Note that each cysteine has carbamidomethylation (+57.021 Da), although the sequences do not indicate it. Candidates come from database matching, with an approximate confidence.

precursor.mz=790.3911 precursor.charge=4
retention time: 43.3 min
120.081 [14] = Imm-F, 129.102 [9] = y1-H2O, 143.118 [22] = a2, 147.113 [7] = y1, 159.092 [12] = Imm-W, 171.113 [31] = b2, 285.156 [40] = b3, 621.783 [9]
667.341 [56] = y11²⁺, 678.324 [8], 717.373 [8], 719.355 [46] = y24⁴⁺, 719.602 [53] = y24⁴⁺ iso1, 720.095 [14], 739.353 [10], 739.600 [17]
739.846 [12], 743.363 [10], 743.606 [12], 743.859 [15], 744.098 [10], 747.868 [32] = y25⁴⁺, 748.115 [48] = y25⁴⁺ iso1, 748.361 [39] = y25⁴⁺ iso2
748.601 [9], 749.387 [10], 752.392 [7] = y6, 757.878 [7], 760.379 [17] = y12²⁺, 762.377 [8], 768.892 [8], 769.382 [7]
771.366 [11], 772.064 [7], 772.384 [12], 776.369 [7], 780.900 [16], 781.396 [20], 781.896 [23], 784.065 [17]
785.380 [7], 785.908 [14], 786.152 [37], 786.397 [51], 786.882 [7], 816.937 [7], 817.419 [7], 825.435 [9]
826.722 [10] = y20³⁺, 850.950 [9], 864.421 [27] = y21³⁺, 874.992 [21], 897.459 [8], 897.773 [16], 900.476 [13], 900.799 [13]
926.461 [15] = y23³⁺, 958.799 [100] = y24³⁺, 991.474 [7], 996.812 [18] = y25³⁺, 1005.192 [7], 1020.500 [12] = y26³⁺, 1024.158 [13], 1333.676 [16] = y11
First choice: VANPSVICSHFAQDLWPEQNIKDSFQK (90%)
Mods: only the fixed ones
Molecular formula: C141H212N38O43S
Precursor error: +2.0 ppm
Explained intensity: 54%
Measured neutral mass: 3157.535 Da
Order not shown by the fragments: S5-V6, C8-L15, P17-I21, K22-Q26

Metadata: The sample: run type: standard. Spectra were acquired by HCD fragmentation. Sample: chemically synthesised peptides.